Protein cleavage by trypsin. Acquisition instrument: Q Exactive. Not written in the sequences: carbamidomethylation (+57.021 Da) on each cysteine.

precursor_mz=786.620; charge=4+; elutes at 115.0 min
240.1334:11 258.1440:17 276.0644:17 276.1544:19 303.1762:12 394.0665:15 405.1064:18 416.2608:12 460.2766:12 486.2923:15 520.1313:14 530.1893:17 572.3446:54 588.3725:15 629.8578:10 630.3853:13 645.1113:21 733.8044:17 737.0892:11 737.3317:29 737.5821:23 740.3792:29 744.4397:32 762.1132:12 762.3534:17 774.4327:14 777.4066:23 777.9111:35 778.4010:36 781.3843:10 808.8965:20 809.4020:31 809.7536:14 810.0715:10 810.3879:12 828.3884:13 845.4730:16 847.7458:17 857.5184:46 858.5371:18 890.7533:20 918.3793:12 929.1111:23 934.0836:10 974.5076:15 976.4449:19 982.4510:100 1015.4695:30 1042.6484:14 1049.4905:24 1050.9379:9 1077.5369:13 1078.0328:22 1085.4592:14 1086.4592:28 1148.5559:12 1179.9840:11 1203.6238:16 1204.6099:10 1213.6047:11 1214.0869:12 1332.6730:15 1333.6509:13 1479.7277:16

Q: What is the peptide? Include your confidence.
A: {"VVCDEN(+0.98)GSKGYAFVHFETQEAADKAIEK": "85%"}

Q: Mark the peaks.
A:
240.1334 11 none
258.1440 17 y2-H2O+
276.0644 17 none
276.1544 19 y2+
303.1762 12 none
394.0665 15 none
405.1064 18 CDE internal
416.2608 12 none
460.2766 12 y4+
486.2923 15 none
520.1313 14 CDEN(+0.98) internal
530.1893 17 none
572.3446 54 none
588.3725 15 y5+
629.8578 10 none
630.3853 13 none
645.1113 21 none
733.8044 17 none
737.0892 11 y26++++
737.3317 29 none
737.5821 23 none
740.3792 29 y13++
744.4397 32 none
762.1132 12 none
762.3534 17 none
774.4327 14 y7+
777.4066 23 none
777.9111 35 none
778.4010 36 none
781.3843 10 none
808.8965 20 y14++
809.4020 31 y22+++
809.7536 14 none
810.0715 10 none
810.3879 12 none
828.3884 13 none
845.4730 16 y8+
847.7458 17 y23+++
857.5184 46 none
858.5371 18 none
890.7533 20 y24+++
918.3793 12 none
929.1111 23 y25+++
934.0836 10 none
974.5076 15 y9+
976.4449 19 none
982.4510 100 y26+++
1015.4695 30 y27+++
1042.6484 14 none
1049.4905 24 none
1050.9379 9 none
1077.5369 13 y19++
1078.0328 22 y19++ M+1
1085.4592 14 b19++
1086.4592 28 none
1148.5559 12 none
1179.9840 11 none
1203.6238 16 y11+
1204.6099 10 y22-H2O++
1213.6047 11 y22++
1214.0869 12 none
1332.6730 15 y12+
1333.6509 13 none
1479.7277 16 y13+